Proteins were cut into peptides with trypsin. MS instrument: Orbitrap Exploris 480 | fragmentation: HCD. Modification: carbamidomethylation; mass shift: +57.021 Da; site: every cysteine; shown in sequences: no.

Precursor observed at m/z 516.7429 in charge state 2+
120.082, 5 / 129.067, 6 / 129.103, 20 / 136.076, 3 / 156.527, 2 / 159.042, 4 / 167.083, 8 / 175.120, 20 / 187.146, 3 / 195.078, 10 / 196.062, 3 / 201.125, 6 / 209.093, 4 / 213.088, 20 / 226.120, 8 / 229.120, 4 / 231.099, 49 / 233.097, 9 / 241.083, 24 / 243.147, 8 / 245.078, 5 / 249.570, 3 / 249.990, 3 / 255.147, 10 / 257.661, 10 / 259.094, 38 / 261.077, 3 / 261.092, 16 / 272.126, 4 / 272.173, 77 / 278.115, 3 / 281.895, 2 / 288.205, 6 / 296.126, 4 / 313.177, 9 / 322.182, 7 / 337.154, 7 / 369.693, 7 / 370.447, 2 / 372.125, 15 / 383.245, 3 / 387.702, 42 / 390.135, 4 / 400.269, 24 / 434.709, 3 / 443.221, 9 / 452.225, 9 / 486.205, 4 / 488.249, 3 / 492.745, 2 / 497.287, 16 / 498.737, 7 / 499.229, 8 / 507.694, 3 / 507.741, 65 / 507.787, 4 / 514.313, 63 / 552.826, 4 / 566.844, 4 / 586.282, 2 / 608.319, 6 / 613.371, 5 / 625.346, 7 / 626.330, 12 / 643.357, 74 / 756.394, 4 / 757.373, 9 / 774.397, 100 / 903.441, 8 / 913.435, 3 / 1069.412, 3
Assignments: y1 at 175.120, y2 at 272.173, y3 at 400.269, y4 at 514.313, y4 2+ at 257.661, y5 at 643.357, y5 2+ at 322.182, y6 at 774.397, y6 2+ at 387.702, y7 at 903.441, y7 2+ at 452.225, b2 at 259.094, b3 at 390.135, y2-NH3 at 255.147, y3-NH3 at 383.245, y4-NH3 at 497.287, y5-H2O at 625.346, y5-NH3 at 626.330, y5-H2O 2+ at 313.177, y6-H2O at 756.394, y6-NH3 at 757.373, y7-H2O 2+ at 443.221, b2-H2O at 241.083, b3-H2O at 372.125, a2 at 231.099, precursor-H2O 2+ at 507.741, internal EM-CO at 233.097, internal NK at 243.147, internal EM at 261.092
Proposed peptide: EEMENKPR [confident]
Modified residues: none | Calculated mass: 1031.4706 Da | Backbone bonds with an ion: 7 of 7 | Neutral mass: 1031.471 Da | Specificity: one end was not made by the enzyme | Order taken from the database: none